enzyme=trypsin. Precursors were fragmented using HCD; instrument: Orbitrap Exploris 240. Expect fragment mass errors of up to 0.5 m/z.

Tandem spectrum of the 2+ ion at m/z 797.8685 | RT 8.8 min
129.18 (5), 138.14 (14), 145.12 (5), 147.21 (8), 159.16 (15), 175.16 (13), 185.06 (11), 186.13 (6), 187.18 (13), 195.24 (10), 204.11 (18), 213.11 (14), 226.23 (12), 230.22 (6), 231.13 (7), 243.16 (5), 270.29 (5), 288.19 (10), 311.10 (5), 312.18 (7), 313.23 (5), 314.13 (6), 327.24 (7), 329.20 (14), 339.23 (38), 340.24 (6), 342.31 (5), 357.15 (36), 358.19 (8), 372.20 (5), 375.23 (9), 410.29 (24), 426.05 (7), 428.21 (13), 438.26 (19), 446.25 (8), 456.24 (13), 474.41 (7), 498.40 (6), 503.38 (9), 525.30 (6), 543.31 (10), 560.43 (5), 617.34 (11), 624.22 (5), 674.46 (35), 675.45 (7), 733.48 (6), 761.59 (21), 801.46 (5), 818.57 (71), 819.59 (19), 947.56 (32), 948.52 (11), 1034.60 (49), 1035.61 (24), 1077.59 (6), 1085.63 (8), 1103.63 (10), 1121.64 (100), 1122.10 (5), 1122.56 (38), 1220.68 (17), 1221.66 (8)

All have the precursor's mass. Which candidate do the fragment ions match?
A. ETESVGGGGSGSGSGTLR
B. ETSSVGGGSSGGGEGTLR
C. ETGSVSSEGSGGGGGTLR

The peptide is ETGSVSSEGSGGGGGTLR (C). Count of matched b and y ions: 6 for A, 7 for B and 17 for C.

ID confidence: 99%
What each peak is:
y1 175.16
y5 503.38
y6 560.43
y7 617.34
y8 674.46
y9 761.59
y10 818.57
y11 947.56
y12 1034.60
y13 1121.64
y14 1220.68
y17 2+ 733.48
b2 231.13
b3 288.19
b4 375.23
y10-NH3 801.46
y13-H2O 1103.63
b2-H2O 213.11
b4-H2O 357.15
b5-H2O 456.24
b6-H2O 543.31
b4-H2O isotope 358.19
y8 isotope 675.45
y10 isotope 819.59
y11 isotope 948.52
y14 isotope 1221.66